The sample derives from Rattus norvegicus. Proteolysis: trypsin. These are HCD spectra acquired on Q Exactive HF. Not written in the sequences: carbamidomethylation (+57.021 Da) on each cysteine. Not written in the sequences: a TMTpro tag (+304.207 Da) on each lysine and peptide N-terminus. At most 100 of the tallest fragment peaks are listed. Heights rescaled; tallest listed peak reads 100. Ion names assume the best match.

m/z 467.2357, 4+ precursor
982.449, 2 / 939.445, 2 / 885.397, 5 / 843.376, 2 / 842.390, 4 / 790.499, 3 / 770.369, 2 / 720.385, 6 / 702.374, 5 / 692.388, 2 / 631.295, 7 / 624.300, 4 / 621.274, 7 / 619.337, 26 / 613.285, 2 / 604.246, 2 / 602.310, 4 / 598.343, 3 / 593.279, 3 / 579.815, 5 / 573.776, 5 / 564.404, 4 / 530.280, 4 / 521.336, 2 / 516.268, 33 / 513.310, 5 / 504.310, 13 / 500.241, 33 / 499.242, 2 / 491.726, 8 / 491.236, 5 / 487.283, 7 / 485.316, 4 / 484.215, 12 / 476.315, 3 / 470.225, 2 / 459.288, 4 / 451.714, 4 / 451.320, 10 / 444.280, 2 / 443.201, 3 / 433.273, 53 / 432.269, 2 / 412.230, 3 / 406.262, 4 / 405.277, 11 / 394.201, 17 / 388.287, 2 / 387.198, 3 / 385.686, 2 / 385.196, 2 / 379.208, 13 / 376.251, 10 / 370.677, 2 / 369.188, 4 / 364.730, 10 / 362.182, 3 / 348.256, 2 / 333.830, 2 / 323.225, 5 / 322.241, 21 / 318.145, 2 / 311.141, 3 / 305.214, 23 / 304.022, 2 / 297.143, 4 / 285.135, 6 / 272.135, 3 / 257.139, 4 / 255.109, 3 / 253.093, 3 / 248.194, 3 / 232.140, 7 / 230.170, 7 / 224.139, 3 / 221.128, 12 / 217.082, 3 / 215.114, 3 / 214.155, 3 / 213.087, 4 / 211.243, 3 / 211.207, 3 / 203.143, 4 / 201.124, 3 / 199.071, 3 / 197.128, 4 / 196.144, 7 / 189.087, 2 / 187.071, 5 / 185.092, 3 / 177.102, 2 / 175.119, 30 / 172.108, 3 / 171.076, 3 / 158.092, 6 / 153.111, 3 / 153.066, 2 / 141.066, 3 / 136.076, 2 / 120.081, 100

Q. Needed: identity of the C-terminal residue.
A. Arginine, written R.

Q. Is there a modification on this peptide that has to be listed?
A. No, none to report.

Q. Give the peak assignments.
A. 175.119 is y1 +R, 232.140 is y2 +G, 379.208 is y3 +F, 516.268 is y4 +H, 631.295 is y5 +D, 394.201 is y6^2 +R, 451.714 is y7^2 +D, 500.241 is y8^2 +P, 333.830 is y8^3, 573.776 is y9^2 +F, 624.300 is y10^2 +T, 433.273 is b1 +Q, 504.310 is b2 +A, 619.337 is b3 +D, 720.385 is b4 +T, 158.092 is y1-NH3, 215.114 is y2-NH3, 362.182 is y3-NH3, 499.242 is y4-NH3, 613.285 is y5-H2O, 770.369 is y6-NH3, 385.196 is y6-H2O^2, 385.686 is y6-NH3^2, 885.397 is y7-NH3, 443.201 is y7-NH3^2, 982.449 is y8-NH3, 491.236 is y8-H2O^2, 491.726 is y8-NH3^2, 487.283 is b2-NH3, 602.310 is b3-NH3, 702.374 is b4-H2O, 405.277 is a1, 476.315 is a2, 692.388 is a4, 185.092 is int. PD-CO, 187.071 is int. AD, 189.087 is int. DT-CO, 199.071 is int. DT-H2O, 213.087 is int. PD, 217.082 is int. DT, 253.093 is int. DH, 257.139 is int. HF-CO, 272.135 is int. DR, 285.135 is int. HF, 369.188 is int. PDR, 484.215 is int. PDRD, 621.274 is int. PDRDH, 120.081 is imm(F), 305.214 is cleaved tag

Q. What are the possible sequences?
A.
  QADTFPDRDHFGR (prob. 0.99)

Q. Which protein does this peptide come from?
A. Methylcrotonoyl-CoA carboxylase beta chain, mitochondrial (Mccc2, Q5XIT9), residues 181 to 193 (other genes whose proteins hold it: 1).

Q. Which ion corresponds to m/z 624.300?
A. Identity of m/z 624.300: y10^2 - the last 10 residues (TFPDRDHFGR), charge 2+.

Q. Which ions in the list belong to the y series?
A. y1, y2, y3, y4, y5, y6, y7, y8, y9 and y10.